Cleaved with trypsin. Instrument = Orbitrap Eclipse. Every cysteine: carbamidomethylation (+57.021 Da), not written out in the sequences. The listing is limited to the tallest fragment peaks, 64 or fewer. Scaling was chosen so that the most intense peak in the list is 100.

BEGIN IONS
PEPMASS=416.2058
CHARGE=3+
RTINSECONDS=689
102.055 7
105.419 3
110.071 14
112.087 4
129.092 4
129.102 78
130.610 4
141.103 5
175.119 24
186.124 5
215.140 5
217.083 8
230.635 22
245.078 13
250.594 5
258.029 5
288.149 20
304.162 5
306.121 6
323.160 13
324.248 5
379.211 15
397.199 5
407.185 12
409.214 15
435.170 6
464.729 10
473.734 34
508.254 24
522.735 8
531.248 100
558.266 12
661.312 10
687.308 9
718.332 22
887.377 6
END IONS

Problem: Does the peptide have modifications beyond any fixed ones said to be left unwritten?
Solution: None.

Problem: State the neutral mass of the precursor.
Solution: 1245.596 Da; that is (m/z − 1.00728) times 3.

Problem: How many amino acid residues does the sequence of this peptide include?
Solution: 10 amino acid residues.

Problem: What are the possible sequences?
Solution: GKDELEDRER (confidence 0.99)

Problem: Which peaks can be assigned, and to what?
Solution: y8²⁺ (531.248) | y7²⁺ (473.734) | y1 (175.119) | y3²⁺ (230.635) | y4²⁺ (288.149) | y6²⁺ (409.214) | int. DE (245.078) | y4-NH3 (558.266) | y7-H2O²⁺ (464.729) | y5-NH3 (687.308) | int. DE-CO (217.083) | y8-NH3²⁺ (522.735) | imm. E (102.055) | y2 (304.162) | y9³⁺ (397.199) | b2 (186.124) | imm. R-NH3 (112.087)